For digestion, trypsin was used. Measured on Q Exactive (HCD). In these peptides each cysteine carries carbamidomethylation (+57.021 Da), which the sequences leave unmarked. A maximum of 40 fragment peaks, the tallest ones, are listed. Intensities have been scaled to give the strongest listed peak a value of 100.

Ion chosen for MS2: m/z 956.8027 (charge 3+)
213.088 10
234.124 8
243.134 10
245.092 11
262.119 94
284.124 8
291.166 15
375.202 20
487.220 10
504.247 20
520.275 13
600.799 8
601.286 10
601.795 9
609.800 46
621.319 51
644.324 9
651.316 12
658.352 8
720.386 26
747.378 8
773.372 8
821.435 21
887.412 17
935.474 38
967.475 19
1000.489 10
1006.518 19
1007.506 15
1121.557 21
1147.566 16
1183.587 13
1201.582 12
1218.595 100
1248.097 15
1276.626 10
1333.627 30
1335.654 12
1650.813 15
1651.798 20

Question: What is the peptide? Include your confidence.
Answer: FNIEFINEKAESIDPDANTVTTQSGK, firm

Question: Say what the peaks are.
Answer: 291.166 y3+ | 520.275 y5+ | 621.319 y6+ | 720.386 y7+ | 821.435 y8+ | 935.474 y9+ | 1006.518 y10+ | 1121.557 y11+ | 1218.595 y12+ | 609.800 y12++ | 1333.627 y13+ | 262.119 b2+ | 375.202 b3+ | 504.247 b4+ | 651.316 b5+ | 1335.654 b11+ | 1650.813 b14+ | 967.475 b17++ | 1201.582 y12-NH3+ | 600.799 y12-H2O++ | 601.286 y12-NH3++ | 245.092 b2-NH3+ | 487.220 b4-NH3+ | 747.378 b6-NH3+ | 234.124 a2+ | 213.088 internal-DP | 243.134 internal-IE | 284.124 internal-PDA

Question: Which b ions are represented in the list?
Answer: b2, b3, b4, b5, b11, b14 and b17.